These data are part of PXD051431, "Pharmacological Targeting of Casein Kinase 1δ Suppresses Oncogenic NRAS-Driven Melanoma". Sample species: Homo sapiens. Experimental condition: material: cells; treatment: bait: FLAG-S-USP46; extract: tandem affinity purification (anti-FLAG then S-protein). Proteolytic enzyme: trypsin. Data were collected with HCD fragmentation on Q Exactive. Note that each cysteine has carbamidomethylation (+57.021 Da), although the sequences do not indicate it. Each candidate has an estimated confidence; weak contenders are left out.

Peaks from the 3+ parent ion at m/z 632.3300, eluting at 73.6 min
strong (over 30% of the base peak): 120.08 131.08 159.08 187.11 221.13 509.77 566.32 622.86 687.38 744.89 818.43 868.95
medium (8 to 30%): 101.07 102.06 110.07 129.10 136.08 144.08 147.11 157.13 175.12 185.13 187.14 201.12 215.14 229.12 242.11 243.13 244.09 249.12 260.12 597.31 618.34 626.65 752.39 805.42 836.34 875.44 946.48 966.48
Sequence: SATFDELIGRPIGEFSR
Reliability: 99%
Other possibilities: none
Mods: none | Calculated monoisotopic mass: 1893.9585 Da | Mass error: +5.1 ppm | Bonds covered: 9 of 16 | From protein: High affinity cationic amino acid transporter 1 (SLC7A1, P30825) | Location: 133-149 | Specificity: one end was not made by the enzyme
Ion assignments: {"102.06": "immonium E", "120.08": "immonium F", "131.08": "a2", "159.08": "b2", "175.12": "y1", "215.14": "EL-28 internal", "221.13": "TF-28 internal", "242.11": "b3-18", "243.13": "EL internal", "249.12": "TF internal", "260.12": "b3", "509.77": "y9^2+", "566.32": "y10^2+", "622.86": "y11^2+", "626.65": "precursor-17^3+", "687.38": "y12^2+", "744.89": "y13^2+", "805.42": "y7", "818.43": "y14^2+", "868.95": "y15^2+"}